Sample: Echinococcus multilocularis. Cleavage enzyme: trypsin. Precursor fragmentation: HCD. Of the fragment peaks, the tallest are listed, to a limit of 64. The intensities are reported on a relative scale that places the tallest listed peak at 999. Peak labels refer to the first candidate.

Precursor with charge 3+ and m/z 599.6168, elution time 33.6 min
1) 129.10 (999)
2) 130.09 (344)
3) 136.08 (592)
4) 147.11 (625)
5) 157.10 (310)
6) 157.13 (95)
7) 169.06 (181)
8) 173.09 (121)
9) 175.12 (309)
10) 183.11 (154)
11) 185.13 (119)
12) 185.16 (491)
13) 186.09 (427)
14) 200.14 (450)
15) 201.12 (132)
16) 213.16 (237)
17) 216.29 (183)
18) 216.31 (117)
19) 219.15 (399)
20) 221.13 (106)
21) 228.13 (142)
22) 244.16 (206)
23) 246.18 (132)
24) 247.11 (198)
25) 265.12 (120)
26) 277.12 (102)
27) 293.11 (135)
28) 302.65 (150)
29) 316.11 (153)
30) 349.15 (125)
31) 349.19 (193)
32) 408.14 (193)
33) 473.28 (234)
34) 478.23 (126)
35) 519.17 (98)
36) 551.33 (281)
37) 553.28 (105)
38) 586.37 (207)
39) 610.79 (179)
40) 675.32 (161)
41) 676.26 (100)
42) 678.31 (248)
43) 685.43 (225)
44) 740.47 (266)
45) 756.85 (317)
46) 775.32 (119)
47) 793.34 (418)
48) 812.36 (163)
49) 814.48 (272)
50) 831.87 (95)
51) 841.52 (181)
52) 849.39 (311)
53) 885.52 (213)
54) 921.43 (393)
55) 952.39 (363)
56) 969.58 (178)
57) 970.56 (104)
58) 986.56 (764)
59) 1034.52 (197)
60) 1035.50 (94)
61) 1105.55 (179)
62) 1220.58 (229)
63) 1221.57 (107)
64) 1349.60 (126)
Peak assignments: 147.11: y_1 +K, 246.18: y_2 +V, 349.19: y_3 +C, 478.23: y_4 +E, 678.31: y_6 +AE, 793.34: y_7 +D, 921.43: y_8 +K, 1034.52: y_9 +L, 1105.55: y_10 +A, 553.28: y_10++, 1220.58: y_11 +D, 610.79: y_11++, 675.32: y_12++ +E, 756.85: y_13++ +Y, 849.39: y_15++ +GQ, 157.10: b_2 +VG, 130.09: y_1-NH3, 775.32: y_7-H2O, 812.36: y_14-NH3++, 129.10: a_2, 157.13: internal AL-CO, 185.13: internal AL, 186.09: internal GQ, 265.12: internal YE-CO, 293.11: internal YE, 316.11: internal EDA, 349.15: internal GQY, 408.14: internal YED, 136.08: Imm-Y
Best match: VGQYEDALKDAEECVK, 0.99
Formula: C76H121N19O29S
Calculated mass: 1795.8298 Da
Error: -0.7 ppm
Explained intensity: 50%
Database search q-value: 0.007
Protein: Stress-induced-phosphoprotein 1 (EmuJ_000264900, A0A087W2F4)
Protein positions: 93-108
Taxon: Echinococcus multilocularis
Observed mass: 1795.829 Da
Order not fixed by the main ion series: A11-E12